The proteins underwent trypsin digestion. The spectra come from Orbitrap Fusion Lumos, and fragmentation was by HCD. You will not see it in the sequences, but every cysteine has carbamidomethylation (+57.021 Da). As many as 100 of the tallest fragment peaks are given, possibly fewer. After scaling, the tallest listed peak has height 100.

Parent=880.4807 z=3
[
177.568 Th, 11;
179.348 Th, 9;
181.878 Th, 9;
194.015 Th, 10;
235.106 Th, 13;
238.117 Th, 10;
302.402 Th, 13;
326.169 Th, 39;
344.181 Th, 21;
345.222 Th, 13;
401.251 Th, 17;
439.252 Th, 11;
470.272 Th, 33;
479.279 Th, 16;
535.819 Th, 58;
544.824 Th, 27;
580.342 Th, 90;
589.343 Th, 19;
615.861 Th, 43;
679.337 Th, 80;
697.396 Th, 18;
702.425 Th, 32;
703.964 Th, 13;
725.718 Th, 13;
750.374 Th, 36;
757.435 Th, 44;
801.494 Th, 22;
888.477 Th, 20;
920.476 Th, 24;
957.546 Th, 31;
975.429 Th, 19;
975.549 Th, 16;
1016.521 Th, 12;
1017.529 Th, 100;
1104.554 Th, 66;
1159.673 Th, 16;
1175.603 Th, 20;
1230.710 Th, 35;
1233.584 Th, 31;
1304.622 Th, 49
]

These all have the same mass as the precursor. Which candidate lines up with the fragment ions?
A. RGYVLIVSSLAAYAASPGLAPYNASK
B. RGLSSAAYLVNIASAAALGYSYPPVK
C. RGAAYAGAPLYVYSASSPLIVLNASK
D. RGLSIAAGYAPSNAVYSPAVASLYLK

Choice A (RGYVLIVSSLAAYAASPGLAPYNASK).

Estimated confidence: 0.99
Peak labels: 235.106 (int(AY)) | 401.251 (b7++) | 479.279 (b9-H2O++) | 535.819 (b10-H2O++) | 544.824 (b10++) | 580.342 (b11++) | 589.343 (b5) | 615.861 (b12++) | 679.337 (y6) | 697.396 (b13++) | 702.425 (b6) | 750.374 (y7) | 801.494 (b7) | 920.476 (y9) | 957.546 (b9-H2O) | 975.549 (b9) | 1017.529 (y10) | 1104.554 (y11) | 1159.673 (b11) | 1175.603 (y12) | 1230.710 (b12)